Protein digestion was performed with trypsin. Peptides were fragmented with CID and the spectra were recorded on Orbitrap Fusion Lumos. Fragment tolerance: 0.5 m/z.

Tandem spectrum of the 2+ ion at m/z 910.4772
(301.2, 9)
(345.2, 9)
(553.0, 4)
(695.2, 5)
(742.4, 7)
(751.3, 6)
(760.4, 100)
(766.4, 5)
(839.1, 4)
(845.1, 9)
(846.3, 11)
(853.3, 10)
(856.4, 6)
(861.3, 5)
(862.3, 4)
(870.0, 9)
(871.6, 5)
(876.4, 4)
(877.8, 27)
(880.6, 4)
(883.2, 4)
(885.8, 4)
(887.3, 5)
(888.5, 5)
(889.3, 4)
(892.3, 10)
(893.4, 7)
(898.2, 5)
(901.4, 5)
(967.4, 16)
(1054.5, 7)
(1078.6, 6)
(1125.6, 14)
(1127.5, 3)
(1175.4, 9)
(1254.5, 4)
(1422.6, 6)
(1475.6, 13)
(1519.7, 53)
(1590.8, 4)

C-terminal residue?
Arginine [R].

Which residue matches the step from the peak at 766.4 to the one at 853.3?
gap=86.9; residue=serine (S); residue mass=87.0

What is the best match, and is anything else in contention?
[TMT6plex]-APPAEASPQGPQDLGR
How sure: secure, 99%
Competing matches: none

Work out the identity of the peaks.
760.4 = y15++; 1519.7 = y15; 967.4 = y9; 1125.6 = y11; 1475.6 = b13; 853.3 = b7; 345.2 = y3; 301.2 = b1; 742.4 = y7; 1054.5 = y10; 751.3 = y15-H2O++; 1422.6 = y14; 1078.6 = b9; 695.2 = b5; 901.4 = parent-H2O++; 766.4 = b6; 1254.5 = y12

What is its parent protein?
Extended synaptotagmin-2 (ESYT2, A0A8D1GIE0), residues 672 to 687 (shared; other genes: 2).

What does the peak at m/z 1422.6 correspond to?
The ion y14 accounts for m/z 1422.6: the last 14 residues (PAEASPQGPQDLGR), charge 1+.

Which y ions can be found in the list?
y3, y7, y9, y10, y11, y12, y14 and y15.

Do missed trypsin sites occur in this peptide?
Count: 0.